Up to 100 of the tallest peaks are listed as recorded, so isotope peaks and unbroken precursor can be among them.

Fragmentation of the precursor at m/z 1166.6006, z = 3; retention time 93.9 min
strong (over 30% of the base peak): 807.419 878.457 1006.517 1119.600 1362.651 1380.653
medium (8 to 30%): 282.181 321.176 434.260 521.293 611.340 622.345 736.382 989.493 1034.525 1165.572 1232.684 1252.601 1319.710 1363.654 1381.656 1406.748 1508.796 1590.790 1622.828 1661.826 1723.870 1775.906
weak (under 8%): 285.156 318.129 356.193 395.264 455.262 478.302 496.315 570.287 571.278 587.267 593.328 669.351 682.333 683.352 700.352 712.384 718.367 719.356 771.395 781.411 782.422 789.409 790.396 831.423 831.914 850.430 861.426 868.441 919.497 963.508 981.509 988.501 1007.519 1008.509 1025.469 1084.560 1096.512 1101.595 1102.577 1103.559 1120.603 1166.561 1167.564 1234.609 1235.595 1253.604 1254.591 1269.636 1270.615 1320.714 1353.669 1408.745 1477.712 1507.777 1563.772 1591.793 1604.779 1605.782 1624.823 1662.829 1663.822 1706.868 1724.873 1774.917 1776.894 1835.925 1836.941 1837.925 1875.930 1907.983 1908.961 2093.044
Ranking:
#1 AAAAAVDVLHDMSQPIALTDTSSLLQAANTSLSSK [99%]
Modifications: none
Molecular formula: C148H249N41O54S
Calculated mass: 3496.7719 Da
Precursor error: +2.3 ppm
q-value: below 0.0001
Protein's organism: Sordaria macrospora
Order taken from the database: L9-H10, M12-S13, D20-T21, S33-K35
Explained peaks: internal PIA at 282.181 | b4 at 285.156 | internal TDT at 318.129 | y3 at 321.176 | b5 at 356.193 | internal PIAL at 395.264 | y4 at 434.260 | b6 at 455.262 | internal PIALT at 496.315 | y5 at 521.293 | b7 at 570.287 | internal PIALTD at 611.340 | y6 at 622.345 | b8 at 669.351 | y7-H2O at 718.367 | y7-NH3 at 719.356 | y7 at 736.382 | y8-H2O at 789.409 | y8-NH3 at 790.396 | y8 at 807.419 | b17(2+) at 831.423 | y9-NH3 at 861.426 | y9 at 878.457 | b10 at 919.497 | y10-H2O at 988.501 | y10-NH3 at 989.493 | y10 at 1006.517 | y10 M+1 at 1007.519 | b11 at 1034.525 | y11-H2O at 1101.595 | y11-NH3 at 1102.577 | y11 at 1119.600 | y11 M+1 at 1120.603 | y12 at 1232.684 | b13 at 1252.601 | b13 M+1 at 1253.604 | y13 at 1319.710 | y13 M+1 at 1320.714 | b14-H2O at 1362.651 | b14-H2O M+1 at 1363.654 | b14 at 1380.653 | b14 M+1 at 1381.656 | y14 at 1406.748 | b15 at 1477.712 | b16 at 1590.790 | b16 M+1 at 1591.793 | y16 at 1622.828 | b17 at 1661.826 | b17 M+1 at 1662.829 | b17 M+2 at 1663.822 | y17 at 1723.870 | y17 M+1 at 1724.873 | b18 at 1774.917 | b18 M+1 at 1775.906 | b18 M+2 at 1776.894 | y18 at 1836.941 | y19 at 1907.983

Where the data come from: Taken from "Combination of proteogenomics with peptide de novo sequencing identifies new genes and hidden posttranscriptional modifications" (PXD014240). Sample from Sordaria macrospora. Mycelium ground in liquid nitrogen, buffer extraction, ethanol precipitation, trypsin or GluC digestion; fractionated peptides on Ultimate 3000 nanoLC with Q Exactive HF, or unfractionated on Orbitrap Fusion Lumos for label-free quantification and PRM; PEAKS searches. The sample: strain: R19027 (wild type); genotype: wild type; genome: PRJNA391581; material: mycelium; time: 7 days; medium: BMM liquid medium; method: trypsin digestion, pH 8. The enzyme used for digestion was trypsin.